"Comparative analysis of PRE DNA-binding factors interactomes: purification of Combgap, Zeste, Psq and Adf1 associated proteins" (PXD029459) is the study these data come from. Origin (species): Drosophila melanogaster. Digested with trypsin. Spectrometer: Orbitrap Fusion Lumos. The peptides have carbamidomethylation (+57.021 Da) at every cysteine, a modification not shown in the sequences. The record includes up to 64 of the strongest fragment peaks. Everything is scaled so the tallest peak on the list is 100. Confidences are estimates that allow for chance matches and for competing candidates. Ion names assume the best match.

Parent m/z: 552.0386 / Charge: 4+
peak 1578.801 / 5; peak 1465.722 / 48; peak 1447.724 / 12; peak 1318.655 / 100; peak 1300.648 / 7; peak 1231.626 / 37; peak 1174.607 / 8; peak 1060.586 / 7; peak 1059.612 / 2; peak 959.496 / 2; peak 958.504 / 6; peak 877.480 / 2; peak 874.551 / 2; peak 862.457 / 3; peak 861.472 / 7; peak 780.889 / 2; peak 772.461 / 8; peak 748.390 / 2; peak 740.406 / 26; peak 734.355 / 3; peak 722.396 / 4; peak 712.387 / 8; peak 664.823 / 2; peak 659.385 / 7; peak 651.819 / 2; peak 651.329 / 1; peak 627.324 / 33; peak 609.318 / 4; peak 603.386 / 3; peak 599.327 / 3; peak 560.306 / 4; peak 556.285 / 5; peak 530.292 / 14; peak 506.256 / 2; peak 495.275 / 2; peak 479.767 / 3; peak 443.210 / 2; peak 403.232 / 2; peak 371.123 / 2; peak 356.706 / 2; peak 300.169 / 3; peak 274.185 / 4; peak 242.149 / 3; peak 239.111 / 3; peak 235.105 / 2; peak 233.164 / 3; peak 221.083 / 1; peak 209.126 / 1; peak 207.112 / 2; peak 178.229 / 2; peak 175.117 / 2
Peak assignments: 175.12 is y(1), 207.11 is internal FS-CO, 235.11 is internal FS, 239.11 is b(2), 274.19 is y(2), 403.23 is y(3), 443.21 is b(4), 479.77 is y(8)++, 530.29 is y(9)++, 556.29 is b(5), 599.33 is a(6), 609.32 is b(6)-H2O, 627.32 is b(6), 651.33 is y(12)-NH3++, 659.39 is y(5), 722.40 is b(7)-H2O, 740.41 is b(7), 772.46 is y(6), 780.89 is y(14)-H2O++, 1174.61 is y(10), 1231.63 is y(11), 1300.65 is y(12)-H2O, 1318.66 is y(12), 1447.72 is y(13)-H2O, 1465.72 is y(13), 1578.80 is y(14)
Sequence: THGFLALFSGDTGEIKQEVR, 0.99
Chemical formula: C98H153N27O31; Calculated monoisotopic mass: 2204.1226 Da; Precursor mass error: +1.2 ppm; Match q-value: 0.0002; Source protein: RuvB-like helicase 2 (rept, Q9V3K3); Residues whose order the peaks leave open: T1-H2, G3-F4, G13-E14, K16-Q17